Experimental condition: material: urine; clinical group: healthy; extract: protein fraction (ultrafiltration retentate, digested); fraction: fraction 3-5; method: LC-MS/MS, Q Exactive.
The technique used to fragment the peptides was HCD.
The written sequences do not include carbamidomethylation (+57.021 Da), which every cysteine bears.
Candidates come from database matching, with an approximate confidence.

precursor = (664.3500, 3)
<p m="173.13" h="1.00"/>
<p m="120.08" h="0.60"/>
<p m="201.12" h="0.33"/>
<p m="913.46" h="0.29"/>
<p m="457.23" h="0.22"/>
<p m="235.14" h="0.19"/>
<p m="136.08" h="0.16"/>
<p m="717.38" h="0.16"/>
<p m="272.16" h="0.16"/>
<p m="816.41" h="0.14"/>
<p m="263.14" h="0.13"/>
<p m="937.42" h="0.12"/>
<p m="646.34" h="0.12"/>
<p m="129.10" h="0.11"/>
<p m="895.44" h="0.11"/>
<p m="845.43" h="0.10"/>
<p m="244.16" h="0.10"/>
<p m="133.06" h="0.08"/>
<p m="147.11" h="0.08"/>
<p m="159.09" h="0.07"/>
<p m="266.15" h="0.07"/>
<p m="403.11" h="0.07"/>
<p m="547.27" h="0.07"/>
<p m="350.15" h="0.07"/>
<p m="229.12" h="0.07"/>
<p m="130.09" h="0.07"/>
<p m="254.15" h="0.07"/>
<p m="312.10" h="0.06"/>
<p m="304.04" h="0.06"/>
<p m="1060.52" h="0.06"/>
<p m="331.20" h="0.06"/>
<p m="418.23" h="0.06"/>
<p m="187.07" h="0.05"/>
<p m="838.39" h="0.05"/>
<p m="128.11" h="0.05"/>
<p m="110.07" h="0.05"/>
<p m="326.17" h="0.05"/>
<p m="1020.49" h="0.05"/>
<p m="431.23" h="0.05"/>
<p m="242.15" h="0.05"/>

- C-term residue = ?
  Lysine (K).

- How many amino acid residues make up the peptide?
  Length: 19 residues.

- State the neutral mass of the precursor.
  Multiplying (m/z − 1.00728) by 3 gives a neutral mass of 1990.028 Da.

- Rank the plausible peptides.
  YVLASLAGEELQAVESSPK (99%)

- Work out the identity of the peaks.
  147.11 -> y1, 244.16 -> y2, 331.20 -> y3, 418.23 -> y4, 547.27 -> y5, 646.34 -> y6, 717.38 -> y7, 845.43 -> y8, 263.14 -> b2, 129.10 -> y1-H2O, 130.09 -> y1-NH3, 235.14 -> a2, 242.15 -> LAG internal, 254.15 -> LAS-H2O internal, 272.16 -> LAS internal, 136.08 -> Y immonium

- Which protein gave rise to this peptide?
  Cartilage intermediate layer protein 1 (CILP, O75339), residues 823 to 841.

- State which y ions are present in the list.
  y1, y2, y3, y4, y5, y6, y7 and y8.

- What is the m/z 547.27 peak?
  The ion at m/z 547.27 is y5, corresponding to the last 5 residues (ESSPK), charge 1+.

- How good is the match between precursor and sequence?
  The calculated m/z equals 664.3492; accordingly, the error equals +1.1 ppm.